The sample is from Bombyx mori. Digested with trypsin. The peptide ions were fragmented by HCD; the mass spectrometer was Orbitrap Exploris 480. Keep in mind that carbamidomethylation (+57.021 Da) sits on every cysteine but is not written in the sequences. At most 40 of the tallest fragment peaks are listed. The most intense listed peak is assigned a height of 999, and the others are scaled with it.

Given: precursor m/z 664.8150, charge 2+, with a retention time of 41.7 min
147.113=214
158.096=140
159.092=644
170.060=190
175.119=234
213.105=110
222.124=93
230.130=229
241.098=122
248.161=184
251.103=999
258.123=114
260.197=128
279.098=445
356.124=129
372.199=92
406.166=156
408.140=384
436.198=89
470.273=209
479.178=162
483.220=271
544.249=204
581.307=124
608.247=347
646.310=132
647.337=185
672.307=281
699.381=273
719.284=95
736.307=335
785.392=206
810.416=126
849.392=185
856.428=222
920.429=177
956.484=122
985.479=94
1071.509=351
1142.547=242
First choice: WADEQTQGH(ox)IK
Reliability: favoured
Interpreted peaks:
147.113 → y1+
159.092 → W immonium
230.130 → a2+
258.123 → b2+
260.197 → y2+
470.273 → y4+
581.307 → y5-NH3+
699.381 → y6+
810.416 → y7-NH3+
956.484 → y8+
1071.509 → y9+
1142.547 → y10+